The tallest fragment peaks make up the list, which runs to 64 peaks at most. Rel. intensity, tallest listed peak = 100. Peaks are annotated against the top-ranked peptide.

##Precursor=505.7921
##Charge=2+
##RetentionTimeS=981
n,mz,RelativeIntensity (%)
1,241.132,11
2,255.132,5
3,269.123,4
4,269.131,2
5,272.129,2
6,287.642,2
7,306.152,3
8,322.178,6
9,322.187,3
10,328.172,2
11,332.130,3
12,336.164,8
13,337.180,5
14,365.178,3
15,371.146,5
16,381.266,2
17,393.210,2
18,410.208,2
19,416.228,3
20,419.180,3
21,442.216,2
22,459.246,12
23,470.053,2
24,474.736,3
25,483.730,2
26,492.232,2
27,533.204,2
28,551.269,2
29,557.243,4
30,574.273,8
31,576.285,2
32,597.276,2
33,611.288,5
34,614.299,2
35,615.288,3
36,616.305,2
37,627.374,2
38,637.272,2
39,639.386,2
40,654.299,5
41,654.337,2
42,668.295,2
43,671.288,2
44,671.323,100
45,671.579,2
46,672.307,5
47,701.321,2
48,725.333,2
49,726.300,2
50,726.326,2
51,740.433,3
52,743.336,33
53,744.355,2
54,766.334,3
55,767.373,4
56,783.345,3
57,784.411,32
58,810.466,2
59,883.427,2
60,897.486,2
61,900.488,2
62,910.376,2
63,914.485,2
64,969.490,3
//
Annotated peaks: 287.642: y4 2+, 322.187: y2, 336.164: y5 2+, 442.216: y3-NH3, 459.246: y3, 557.243: y4-NH3, 574.273: y4, 654.299: y5-NH3, 671.323: y5, 767.373: y6-NH3, 784.411: y6, 897.486: y7
Leading candidate: LLLPDHFR - 99%
Modified residues: none | Formula: C48H75N13O11 | Theoretical neutral mass: 1009.5709 Da | Explained intensity: 51% | Backbone bonds with an ion: 6 of 7 | Neutral mass: 1009.570 Da | Stretches of unproven order: F7-R8

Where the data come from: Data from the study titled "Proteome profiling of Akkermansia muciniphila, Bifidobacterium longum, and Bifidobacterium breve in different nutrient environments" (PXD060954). Sample species: Akkermansia muciniphila ATCC BAA-835. Conditions of this sample: strain: ATCC BAA-835; treatment: monoculture; medium: BHI base medium; material: cell pellet; time: 24 h. Enzymatic digestion was performed using trypsin. Spectra from timsTOF Pro.